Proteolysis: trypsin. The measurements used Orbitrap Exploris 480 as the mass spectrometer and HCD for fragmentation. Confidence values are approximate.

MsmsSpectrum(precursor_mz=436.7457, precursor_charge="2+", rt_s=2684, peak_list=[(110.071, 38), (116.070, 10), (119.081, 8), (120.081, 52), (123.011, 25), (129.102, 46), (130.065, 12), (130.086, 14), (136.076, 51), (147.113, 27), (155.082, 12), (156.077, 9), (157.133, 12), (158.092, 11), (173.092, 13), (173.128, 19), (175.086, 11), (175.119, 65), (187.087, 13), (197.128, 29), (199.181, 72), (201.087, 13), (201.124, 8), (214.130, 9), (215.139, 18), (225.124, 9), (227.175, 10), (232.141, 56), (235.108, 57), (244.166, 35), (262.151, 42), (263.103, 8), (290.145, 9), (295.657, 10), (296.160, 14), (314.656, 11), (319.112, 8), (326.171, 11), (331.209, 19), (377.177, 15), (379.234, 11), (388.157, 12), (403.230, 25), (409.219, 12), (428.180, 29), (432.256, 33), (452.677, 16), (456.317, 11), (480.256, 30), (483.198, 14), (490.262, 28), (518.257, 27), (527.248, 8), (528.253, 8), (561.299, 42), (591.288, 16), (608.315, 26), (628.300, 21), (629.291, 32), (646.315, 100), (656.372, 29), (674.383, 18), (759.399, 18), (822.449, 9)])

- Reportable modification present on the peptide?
  No modification to report.

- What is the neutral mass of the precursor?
  That works out to 871.477 Da: (m/z − 1.00728) × 2.

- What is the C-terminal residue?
  R = arginine.

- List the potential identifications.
  LIQDIDR
Certainty: 0.99
Other contenders: none found

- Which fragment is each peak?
  - 646.315: y5
- 199.181: a2
- 175.119: y1
- 629.291: y5-NH3
- 518.257: y4
- 403.230: y3
- 628.300: y5-H2O
- 759.399: y6
- 158.092: y1-NH3
- 314.656: y5-H2O^2
- 227.175: b2
- 290.145: y2

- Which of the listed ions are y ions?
  y1, y2, y3, y4, y5 and y6.

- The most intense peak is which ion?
  Peak at m/z 646.315, assigned y5: the last 5 residues (QDIDR), charge 1+.